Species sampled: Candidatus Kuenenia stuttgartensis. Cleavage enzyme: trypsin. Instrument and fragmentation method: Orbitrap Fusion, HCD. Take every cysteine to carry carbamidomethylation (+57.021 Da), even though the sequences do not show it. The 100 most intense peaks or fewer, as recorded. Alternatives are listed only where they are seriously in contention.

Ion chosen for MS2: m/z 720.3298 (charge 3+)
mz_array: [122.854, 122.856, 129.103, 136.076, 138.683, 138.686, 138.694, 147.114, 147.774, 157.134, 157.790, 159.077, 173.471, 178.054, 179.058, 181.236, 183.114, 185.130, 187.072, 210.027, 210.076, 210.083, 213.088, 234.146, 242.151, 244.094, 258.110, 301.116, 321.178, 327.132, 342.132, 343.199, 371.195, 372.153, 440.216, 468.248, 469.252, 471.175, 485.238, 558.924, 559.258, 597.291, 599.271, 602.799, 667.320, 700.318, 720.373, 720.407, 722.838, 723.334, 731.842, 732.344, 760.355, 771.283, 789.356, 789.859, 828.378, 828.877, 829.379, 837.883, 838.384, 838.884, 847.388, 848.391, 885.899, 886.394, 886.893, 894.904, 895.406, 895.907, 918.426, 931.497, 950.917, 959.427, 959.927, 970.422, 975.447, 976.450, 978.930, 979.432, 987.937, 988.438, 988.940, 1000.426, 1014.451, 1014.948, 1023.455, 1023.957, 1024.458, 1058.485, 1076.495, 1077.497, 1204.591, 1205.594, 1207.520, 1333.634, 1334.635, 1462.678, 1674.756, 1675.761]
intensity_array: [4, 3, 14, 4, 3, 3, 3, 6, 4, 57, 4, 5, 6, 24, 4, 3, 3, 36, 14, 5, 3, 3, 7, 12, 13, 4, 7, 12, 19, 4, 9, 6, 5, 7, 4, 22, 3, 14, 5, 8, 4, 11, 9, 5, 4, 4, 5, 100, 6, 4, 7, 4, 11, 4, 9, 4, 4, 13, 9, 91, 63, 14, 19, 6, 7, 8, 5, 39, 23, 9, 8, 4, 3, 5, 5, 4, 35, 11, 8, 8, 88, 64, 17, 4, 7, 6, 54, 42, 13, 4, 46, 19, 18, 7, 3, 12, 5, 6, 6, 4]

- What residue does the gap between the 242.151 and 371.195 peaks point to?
  The difference is 129.044, which corresponds to glutamate (E), residue mass 129.043.

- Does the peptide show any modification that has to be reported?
  No, none.

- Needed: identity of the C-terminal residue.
  K, lysine.

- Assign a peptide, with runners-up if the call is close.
  LAGENPDEEKTGASYEFSSK - very high

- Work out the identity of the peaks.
    837.883 y15++
  987.937 y18++
  988.438 y18++ M+1
  838.384 y15++ M+1
  157.134 a2+
  1023.455 y19++
  1076.495 y10+
  1023.957 y19++ M+1
  894.904 y16++
  185.130 b2+
  975.447 y9+
  895.406 y16++ M+1
  468.248 y4+
  321.178 y3+
  847.388 y7+
  1077.497 y10+ M+1
  1204.591 y11+
  988.940 y18++ M+2
  471.175 internal PDEE
  838.884 y15++ M+2
  187.072 internal GE
  129.103 y1-H2O+
  242.151 b3+
  828.877 y15-H2O++
  1024.458 y19++ M+2
  1333.634 y12+
  234.146 y2+
  301.116 internal GEN
  976.450 y9+ M+1
  760.355 y6+
  597.291 y5+
  342.132 internal PDE
  829.379 y15-H2O++ M+1
  789.356 y14++
  599.271 internal PDEEK
  895.907 y16++ M+2
  886.394 y16-NH3++
  918.426 y8+
  978.930 y18-H2O++
  979.432 y18-H2O++ M+1
  1014.451 y19-H2O++
  731.842 y13++
  258.110 internal AGE
  372.153 internal AGEN
  885.899 y16-H2O++
  1205.594 y11+ M+1
  213.088 internal PD
  1674.756 y15+
  848.391 y7+ M+1
  1014.948 y19-H2O++ M+1
  722.838 y13-H2O++
  343.199 a4+
  147.114 y1+
  1462.678 y13+
  886.893 y16-NH3++ M+1
  371.195 b4+
  602.799 y11++
  485.238 b5+
  159.077 internal TG
  959.927 y17++ M+1
  1334.635 y12+ M+1
  959.427 y17++
  732.344 y13++ M+1
  244.094 internal EN
  700.318 b14++
  789.859 y14++ M+1
  1058.485 y10-H2O+
  327.132 internal NPD
  1675.761 y15+ M+1
  136.076 imm Y
  667.320 y12++
  723.334 y13-H2O++ M+1
  950.917 y17-NH3++
  469.252 y4+ M+1

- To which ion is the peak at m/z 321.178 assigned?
  m/z 321.178 = y3+; the last 3 residues (SSK), charge 1+.

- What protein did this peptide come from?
  Membrane-associated zinc metalloprotease (KsCSTR_09190, Q1PZ35, Kuenenia stuttgartiensis), residues 73 to 92; it is shared, with other genes numbering 1.